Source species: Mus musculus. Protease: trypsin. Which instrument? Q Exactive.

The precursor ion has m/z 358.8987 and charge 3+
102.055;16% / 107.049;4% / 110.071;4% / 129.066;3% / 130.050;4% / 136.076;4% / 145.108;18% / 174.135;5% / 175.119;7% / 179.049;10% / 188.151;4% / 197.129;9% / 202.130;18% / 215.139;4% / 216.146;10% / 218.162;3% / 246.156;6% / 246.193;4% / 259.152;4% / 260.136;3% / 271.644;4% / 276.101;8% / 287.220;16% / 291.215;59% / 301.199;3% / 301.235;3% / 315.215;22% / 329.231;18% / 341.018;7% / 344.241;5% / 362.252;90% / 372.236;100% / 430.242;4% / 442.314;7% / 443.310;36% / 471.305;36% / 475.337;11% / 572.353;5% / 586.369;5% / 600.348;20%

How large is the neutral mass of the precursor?
Take the m/z, subtract 1.00728, multiply what remains by 3, and you get 1073.674 Da.

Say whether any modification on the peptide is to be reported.
Yes, the peptide is modified: an iTRAQ 4-plex tag on the N-terminus and an iTRAQ 4-plex tag on K8.

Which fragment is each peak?
291.215 y1 +K(itraq4) | 362.252 y2 +A | 475.337 y3 +I | 202.130 b1 +(itraq4)-G | 315.215 b2 +L | 372.236 b3 +G | 471.305 b4 +V | 600.348 b5 +E | 586.369 y4-H2O | 174.135 a1 | 287.220 a2 | 344.241 a3 | 443.310 a4 | 572.353 a5 | 102.055 imm E | 145.108 whole tag

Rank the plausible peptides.
(itraq4)-GLGVEIAK(itraq4)
Conf.: strong

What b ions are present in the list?
b1, b2, b3, b4 and b5.

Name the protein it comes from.
Ubiquitin-like modifier-activating enzyme 6 (Uba6, Q8C7R4), residues 71 to 78; it is shared, with other genes numbering 3.